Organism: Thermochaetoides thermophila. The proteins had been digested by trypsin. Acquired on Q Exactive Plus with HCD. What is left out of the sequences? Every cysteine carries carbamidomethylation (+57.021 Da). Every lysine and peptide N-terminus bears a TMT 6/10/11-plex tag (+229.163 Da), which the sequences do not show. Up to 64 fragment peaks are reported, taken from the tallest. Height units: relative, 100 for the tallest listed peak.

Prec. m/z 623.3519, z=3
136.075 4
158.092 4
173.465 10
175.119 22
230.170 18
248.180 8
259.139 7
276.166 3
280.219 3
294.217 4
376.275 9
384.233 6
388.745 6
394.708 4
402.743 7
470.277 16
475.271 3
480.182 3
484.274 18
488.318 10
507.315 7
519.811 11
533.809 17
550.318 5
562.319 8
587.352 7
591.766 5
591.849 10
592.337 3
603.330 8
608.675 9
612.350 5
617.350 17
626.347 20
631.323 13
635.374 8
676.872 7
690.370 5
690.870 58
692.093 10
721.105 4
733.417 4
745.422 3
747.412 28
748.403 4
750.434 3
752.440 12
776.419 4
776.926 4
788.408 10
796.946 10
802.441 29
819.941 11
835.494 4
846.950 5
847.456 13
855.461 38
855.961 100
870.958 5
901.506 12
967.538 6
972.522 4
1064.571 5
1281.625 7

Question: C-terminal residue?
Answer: Arginine, written R.

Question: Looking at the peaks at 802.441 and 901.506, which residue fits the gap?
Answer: Difference 99.065, in line with valine (V) (residue mass 99.068).

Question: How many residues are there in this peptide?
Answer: Number of residues: 12.

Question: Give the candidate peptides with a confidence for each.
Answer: {"KGCYVGQELVTR": "almost certain, 99%"}

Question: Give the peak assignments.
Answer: y1 = 175.119; y2 = 276.166; y4 = 488.318; y6 = 745.422; y7 = 802.441; y8 = 901.506; y9 = 1064.571; y11 = 1281.625; b1(2+) = 294.217; b3(2+) = 402.743; b4 = 967.538; b4(2+) = 484.274; b5(2+) = 533.809; b6(2+) = 562.319; b7(2+) = 626.347; b8(2+) = 690.870; b9(2+) = 747.412; b10(2+) = 796.946; y1-NH3 = 158.092; y2-NH3 = 259.139; b4-H2O(2+) = 475.271; imm. Y = 136.075; tag ion = 230.170